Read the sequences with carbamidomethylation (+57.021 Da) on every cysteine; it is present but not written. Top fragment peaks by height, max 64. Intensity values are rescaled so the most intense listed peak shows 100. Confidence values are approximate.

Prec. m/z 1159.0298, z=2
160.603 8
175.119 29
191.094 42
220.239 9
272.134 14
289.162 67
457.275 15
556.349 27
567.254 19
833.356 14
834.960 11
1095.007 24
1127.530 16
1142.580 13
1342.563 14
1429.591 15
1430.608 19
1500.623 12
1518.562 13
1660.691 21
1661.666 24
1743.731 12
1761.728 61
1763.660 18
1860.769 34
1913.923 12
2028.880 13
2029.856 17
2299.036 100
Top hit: KGGTIVTCASTSGYTHEYDNR
Match probability: 0.99
PTMs: only the fixed ones
Elemental formula: C96H149N29O36S
Theoretical neutral mass: 2316.0441 Da
Intensity explained: 53%
Cleavages seen: 10 of 20
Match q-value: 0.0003
Taxon: Streptomyces rimosus
Order taken from the database: K1-I5, T11-T15, H16-E17, Y18-D19
Assignments: 289.162 -> y2, 1761.728 -> y15, 1860.769 -> y16, 175.119 -> y1, 556.349 -> b6, 1660.691 -> y14, 567.254 -> y4, 457.275 -> b5, 1429.591 -> y12, 272.134 -> y2-NH3, 1342.563 -> y11, 833.356 -> y6, 2028.880 -> b19, 1500.623 -> y13, 1743.731 -> y15-H2O

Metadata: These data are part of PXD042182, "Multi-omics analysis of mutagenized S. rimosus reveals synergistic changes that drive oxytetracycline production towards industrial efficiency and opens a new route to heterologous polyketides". Species: Streptomyces rimosus subsp. rimosus. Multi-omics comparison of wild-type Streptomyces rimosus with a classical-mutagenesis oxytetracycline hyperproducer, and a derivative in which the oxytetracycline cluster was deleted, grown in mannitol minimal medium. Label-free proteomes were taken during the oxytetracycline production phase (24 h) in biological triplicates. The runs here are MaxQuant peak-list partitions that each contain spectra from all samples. Protease: trypsin. The experiment used Q Exactive HF as its mass spectrometer. Fragments with a clear isotope pattern were recalculated as singly charged ions.